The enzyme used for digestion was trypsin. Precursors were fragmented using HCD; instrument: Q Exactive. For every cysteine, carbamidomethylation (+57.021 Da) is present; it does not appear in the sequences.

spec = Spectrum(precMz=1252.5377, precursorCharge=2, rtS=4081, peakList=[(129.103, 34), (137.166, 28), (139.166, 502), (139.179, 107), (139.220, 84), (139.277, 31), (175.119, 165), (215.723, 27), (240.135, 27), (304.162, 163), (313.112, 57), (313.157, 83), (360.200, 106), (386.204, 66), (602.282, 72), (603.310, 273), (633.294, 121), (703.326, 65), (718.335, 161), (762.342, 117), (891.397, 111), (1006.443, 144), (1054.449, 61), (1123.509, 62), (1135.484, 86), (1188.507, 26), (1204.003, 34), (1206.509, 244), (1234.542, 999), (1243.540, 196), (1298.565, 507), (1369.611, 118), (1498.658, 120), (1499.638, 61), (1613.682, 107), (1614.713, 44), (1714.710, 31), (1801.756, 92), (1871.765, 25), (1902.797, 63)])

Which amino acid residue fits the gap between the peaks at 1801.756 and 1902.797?
A residue mass of 101.048, that of threonine (T), matches the observed gap of 101.041.

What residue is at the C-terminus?
Arginine (R).

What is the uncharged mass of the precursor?
2503.061 Da, i.e. (m/z − 1.00728) × 2.

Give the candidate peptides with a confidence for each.
KQESETSTDEAPFYEEGSEGQR [very high]

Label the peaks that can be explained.
m/z 175.119: y(1)
m/z 240.135: b(2)-NH3
m/z 360.200: y(3)
m/z 386.204: b(3)
m/z 602.282: b(5)
m/z 633.294: y(6)
m/z 703.326: b(6)
m/z 762.342: y(7)
m/z 891.397: b(8)
m/z 1006.443: b(9)
m/z 1054.449: y(9)
m/z 1135.484: b(10)
m/z 1188.507: y(21)++
m/z 1206.509: b(11)
m/z 1243.540: parent-H2O++
m/z 1298.565: y(11)
m/z 1369.611: y(12)
m/z 1498.658: y(13)
m/z 1613.682: b(14)
m/z 1714.710: y(15)
m/z 1801.756: y(16)
m/z 1871.765: b(16)
m/z 1902.797: y(17)

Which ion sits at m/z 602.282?
At m/z 602.282: b(5), corresponding to the first 5 residues (KQESE), charge 1+.

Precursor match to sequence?
Calc. m/z 1252.5384, error -0.6 ppm.

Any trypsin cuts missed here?
Yes, 1: after K1.